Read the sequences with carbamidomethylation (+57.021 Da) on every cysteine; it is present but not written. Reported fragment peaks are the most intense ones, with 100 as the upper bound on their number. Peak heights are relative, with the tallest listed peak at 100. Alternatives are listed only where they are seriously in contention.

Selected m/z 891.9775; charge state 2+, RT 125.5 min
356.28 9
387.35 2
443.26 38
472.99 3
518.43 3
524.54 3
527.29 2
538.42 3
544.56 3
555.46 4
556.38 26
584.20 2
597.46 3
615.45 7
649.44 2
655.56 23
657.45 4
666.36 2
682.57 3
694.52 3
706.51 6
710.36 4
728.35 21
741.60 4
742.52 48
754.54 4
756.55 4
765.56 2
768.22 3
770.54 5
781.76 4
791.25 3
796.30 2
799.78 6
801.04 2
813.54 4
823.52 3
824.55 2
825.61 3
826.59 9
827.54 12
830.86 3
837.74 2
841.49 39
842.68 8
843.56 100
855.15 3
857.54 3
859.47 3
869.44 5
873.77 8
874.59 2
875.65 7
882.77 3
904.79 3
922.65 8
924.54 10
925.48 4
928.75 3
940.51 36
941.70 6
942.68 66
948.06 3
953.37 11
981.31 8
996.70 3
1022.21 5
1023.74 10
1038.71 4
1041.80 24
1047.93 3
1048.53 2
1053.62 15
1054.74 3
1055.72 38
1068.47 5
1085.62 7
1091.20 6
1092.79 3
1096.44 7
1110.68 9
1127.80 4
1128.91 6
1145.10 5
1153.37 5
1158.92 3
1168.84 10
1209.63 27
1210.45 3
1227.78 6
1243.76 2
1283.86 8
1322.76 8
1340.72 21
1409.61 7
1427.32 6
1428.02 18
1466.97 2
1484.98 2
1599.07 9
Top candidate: AIADEDLLVTSVLSGNR[Label:13C(6)15N(4)] (confidence 99%)
Molecular formula: C69[13C]6H129N17[15N]4O28
Calculated monoisotopic mass: 1781.9399 Da
Precursor mass error: +0.3 ppm
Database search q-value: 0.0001
Protein match: Aconitate hydratase A (acnA, P63433)
Position in protein: 526-542
Organism: Staphylococcus aureus
Precursor neutral mass: 1781.940 Da
Order not shown by the fragments: A1-E5, N16-R17
Fragment annotation: 356.28 [y3], 443.26 [y4], 538.42 [y5-18], 556.38 [y5], 597.46 [b6-18], 615.45 [b6], 655.56 [y6], 710.36 [b7-18], 728.35 [b7], 742.52 [y7], 823.52 [b8-18], 824.55 [b8-18 13C], 825.61 [y8-18], 826.59 [y8-17], 841.49 [b8], 842.68 [b8 13C], 843.56 [y8], 922.65 [b9-18], 924.54 [y9-18], 925.48 [y9-18 13C], 940.51 [b9], 941.70 [b9 13C], 942.68 [y9], 1023.74 [b10-18], 1038.71 [y10-17], 1041.80 [b10], 1055.72 [y10], 1110.68 [b11-18], 1168.84 [y11], 1209.63 [b12-18], 1210.45 [b12-18 13C], 1227.78 [b12], 1283.86 [y12], 1322.76 [b13-18], 1340.72 [b13], 1428.02 [b14], 1466.97 [b15-18], 1484.98 [b15], 1599.07 [y15 or b16]

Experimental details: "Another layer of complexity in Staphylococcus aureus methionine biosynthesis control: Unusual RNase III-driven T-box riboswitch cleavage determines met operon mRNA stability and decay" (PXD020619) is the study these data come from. Source species: Staphylococcus aureus subsp. aureus str. Newman. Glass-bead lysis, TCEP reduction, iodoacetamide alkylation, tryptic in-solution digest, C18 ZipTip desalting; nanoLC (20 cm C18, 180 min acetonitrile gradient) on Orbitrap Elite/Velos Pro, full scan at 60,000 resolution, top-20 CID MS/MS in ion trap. Protease for the digest: trypsin. Peptides were fragmented with CID. MS2 resolution: low (0.5 m/z tolerance).